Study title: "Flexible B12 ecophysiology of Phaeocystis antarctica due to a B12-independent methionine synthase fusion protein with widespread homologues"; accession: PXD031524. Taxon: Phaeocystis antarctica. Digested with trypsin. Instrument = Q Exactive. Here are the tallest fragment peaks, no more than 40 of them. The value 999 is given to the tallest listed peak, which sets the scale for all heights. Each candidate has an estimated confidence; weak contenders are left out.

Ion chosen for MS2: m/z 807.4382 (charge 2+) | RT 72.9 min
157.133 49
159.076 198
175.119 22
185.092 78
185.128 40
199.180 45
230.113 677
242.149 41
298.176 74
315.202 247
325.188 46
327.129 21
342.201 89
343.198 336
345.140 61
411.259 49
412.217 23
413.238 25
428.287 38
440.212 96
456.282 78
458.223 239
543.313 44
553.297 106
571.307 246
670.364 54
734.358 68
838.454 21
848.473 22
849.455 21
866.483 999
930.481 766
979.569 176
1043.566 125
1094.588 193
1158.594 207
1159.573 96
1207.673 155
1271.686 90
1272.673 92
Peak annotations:
175.12 y1+ +R
734.36 y7+
930.48 y9+ +PV
1043.57 y10+ +I
1158.59 y11+ +D
1271.69 y12+ +I
159.08 b2+ +TG
230.11 b3+ +A
343.20 b4+ +I
456.28 b5+ +I
571.31 b6+ +D
670.36 y7-CH4SO+
866.48 y9-CH4SO+
979.57 y10-CH4SO+
1094.59 y11-CH4SO+
1207.67 y12-CH4SO+
325.19 b4-H2O+
553.30 b6-H2O+
315.20 a4+
428.29 a5+
543.31 a6+
157.13 int. AI-CO
185.13 int. AI
242.15 int. GAI
342.20 int. IID
413.24 int. AIID
Likeliest peptide: TGAIIDIPVGQGM[+15.9949]LGR
Probability: 99%
Mods: oxidation on M13 | Error: +0.7 ppm | Share of listed intensity explained: 85% | Source protein: ATP synthase subunit alpha (PANT1444_LOCUS12578, A0A7S0HS29) | Position in protein: 142-157 | Organism: Phaeocystis antarctica | Neutral mass: 1612.862 Da